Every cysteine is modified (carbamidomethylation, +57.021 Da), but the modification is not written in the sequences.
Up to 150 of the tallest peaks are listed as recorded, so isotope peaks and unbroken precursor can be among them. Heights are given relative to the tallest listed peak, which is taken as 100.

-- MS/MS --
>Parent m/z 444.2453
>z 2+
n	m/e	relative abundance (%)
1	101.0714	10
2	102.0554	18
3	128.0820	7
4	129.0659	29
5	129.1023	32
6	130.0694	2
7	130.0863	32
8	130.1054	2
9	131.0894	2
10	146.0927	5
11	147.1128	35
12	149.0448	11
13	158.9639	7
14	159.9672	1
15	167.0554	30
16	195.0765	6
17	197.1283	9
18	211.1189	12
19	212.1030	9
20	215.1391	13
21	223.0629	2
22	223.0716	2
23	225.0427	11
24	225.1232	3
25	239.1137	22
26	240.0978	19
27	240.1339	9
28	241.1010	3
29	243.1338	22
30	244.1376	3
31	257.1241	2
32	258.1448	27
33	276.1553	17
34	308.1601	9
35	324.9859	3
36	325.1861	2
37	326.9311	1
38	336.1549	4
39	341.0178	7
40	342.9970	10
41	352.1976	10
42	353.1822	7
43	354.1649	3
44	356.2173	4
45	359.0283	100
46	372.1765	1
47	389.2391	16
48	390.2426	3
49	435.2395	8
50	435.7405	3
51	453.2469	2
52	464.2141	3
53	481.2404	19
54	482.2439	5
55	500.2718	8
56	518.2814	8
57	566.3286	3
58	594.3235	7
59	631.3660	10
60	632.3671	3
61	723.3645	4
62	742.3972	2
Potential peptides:
* QQLELEK 99%
Modifications: none
Share of listed intensity explained: 56%
Bonds covered: 5 of 6
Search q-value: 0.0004
Measured neutral mass: 886.476 Da
Residues the ladder does not order: none
Fragment assignments: 147.11: y1 | 129.10: y1-18 | 130.09: y1-17 | 258.14: y2-18 | 243.13: int LE | 239.11: b2-18 | 481.24: b4-18 | 240.10: b2-17 | 102.06: E immonium | 276.16: y2 | 389.24: y3 | 215.14: int LE-28 | 631.37: y5 | 101.07: a1 | 352.20: b3-18 | 500.27: y4-18 | 518.28: y4 | 435.24: parent-18^2+ | 594.32: b5-18 | 353.18: b3-17 | 482.24: b4-18 iso1 | 723.36: b6-18 | 356.22: int LEL | 225.12: int LE-18 | 435.74: parent-18^2+ iso1 | 241.10: b2-17 iso1 | 354.16: int ELE-18 | 244.14: int LE iso1 | 390.24: y3 iso1 | 632.37: y5 iso1 | 742.40: y6-17 | 130.11: y1-18 iso1 | 131.09: y1-17 iso1 | 257.12: b2 | 372.18: int ELE

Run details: The sample was taken from Rattus norvegicus. Experimental condition: method: nanoLC-MS/MS, data-dependent acquisition, label-free. Proteins were digested with trypsin.